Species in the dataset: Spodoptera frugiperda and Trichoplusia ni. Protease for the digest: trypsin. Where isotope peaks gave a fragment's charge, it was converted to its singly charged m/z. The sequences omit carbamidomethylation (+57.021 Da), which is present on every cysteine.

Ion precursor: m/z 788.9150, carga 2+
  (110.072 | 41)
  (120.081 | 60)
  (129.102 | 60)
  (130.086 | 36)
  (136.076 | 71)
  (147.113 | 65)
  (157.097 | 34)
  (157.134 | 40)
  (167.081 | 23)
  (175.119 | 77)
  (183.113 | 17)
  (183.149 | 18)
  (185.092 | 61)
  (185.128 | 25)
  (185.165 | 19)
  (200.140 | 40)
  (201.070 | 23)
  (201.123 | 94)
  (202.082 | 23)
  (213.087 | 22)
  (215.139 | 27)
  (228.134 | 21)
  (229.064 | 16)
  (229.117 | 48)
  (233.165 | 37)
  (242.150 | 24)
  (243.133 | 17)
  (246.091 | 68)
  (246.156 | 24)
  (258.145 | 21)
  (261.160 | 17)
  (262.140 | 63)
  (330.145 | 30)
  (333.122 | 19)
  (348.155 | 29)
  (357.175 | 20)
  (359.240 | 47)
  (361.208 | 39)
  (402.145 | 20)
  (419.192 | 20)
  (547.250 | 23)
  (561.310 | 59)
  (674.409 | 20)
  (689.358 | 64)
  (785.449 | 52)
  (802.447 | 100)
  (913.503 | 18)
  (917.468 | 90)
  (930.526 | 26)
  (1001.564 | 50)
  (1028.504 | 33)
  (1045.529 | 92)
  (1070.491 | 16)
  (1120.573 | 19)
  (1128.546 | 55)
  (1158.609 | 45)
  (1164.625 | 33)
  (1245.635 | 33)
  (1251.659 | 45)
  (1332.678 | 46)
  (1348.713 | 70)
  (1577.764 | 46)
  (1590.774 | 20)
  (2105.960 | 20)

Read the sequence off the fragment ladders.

A neutral mass of 1575.815 Da follows from the precursor at m/z 788.9150 with charge 2+.

y series, read from the C-terminus, beginning at water plus a proton (19.018):
y1 147.113: +128.095 = K
y2 262.140: +115.027 = D
y3 361.208: +99.068 = V
y(n) 674.409: +313.201 = a gap that this step does not resolve
y(n) 930.526: +256.117 = possibly Q + Q
y(n) 1001.564: +71.038 = A
y(n) 1164.625: +163.061 = Y
y(n) 1251.659: +87.034 = S
y(n) 1348.713: +97.054 = P
What is left from the last y ion to MH+: 228.11 = possibly D + L/I, or E + V, or M + P

Putting the steps together: (228.11 Da)PSYA(256.117 Da)(313.201 Da)VDK. This is not a full sequence.

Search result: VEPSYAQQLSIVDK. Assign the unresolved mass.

228.11 = VE (calculated 228.111)
256.117 = QQ (calculated 256.117)
313.201 = LSI (calculated 313.200)
Its calculated mass is 1575.814 Da, and the precursor gives 1575.815.

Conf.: high, 99%
Peak assignments:
y1-H2O+ 129.102
y1-NH3+ 130.086
immonium Y 136.076
y1+ 147.113
a2+ 201.123
b2+ 229.117
y2+ 262.140
int(PSY-H2O) 330.145
int(PSY) 348.155
y3+ 361.208
int(PSYA) 419.192
int(PSYAQ) 547.250
y6+ 674.409
y8-NH3+ 913.503
y8+ 930.526
y9+ 1001.564
y10+ 1164.625
y11+ 1251.659
y12+ 1348.713